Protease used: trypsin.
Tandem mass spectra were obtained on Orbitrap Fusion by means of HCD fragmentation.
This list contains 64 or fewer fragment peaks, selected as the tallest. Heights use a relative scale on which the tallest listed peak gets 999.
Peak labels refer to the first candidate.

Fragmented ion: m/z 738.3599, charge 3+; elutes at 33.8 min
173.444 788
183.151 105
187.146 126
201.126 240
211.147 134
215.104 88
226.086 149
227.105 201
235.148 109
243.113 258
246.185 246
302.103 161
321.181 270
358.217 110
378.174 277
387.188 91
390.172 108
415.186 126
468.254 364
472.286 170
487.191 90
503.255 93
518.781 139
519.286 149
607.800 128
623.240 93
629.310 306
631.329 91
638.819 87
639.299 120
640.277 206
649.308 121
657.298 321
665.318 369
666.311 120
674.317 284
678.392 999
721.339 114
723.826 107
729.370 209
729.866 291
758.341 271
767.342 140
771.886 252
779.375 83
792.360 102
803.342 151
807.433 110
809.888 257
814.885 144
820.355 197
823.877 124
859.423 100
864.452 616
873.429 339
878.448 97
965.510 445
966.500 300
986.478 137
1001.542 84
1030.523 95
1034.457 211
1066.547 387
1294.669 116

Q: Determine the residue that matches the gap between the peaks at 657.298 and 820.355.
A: With a residue mass of 163.063, tyrosine (Y) matches the gap of 163.057.

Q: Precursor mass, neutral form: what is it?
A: Neutral mass: 2212.058 Da; formula: (m/z − 1.00728) × 3.

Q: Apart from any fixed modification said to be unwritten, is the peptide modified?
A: None to report.

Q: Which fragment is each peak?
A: 321.181 -> y3; 468.254 -> y4; 678.392 -> y6; 807.433 -> y7; 864.452 -> y8; 965.510 -> y9; 1066.547 -> y10; 1294.669 -> y12; 243.113 -> b2; 487.191 -> b4; 657.298 -> b6; 820.355 -> b7; 1034.457 -> b9; 638.819 -> y12-H2O^2+; 226.086 -> b2-NH3; 640.277 -> b6-NH3; 803.342 -> b7-NH3; 792.360 -> a7; 302.103 -> internal EDG; 358.217 -> internal PLF; 378.174 -> internal YVD; 415.186 -> internal EDGI

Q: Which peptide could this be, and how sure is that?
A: NQEDGIYVDITTGEPLFSSK 99%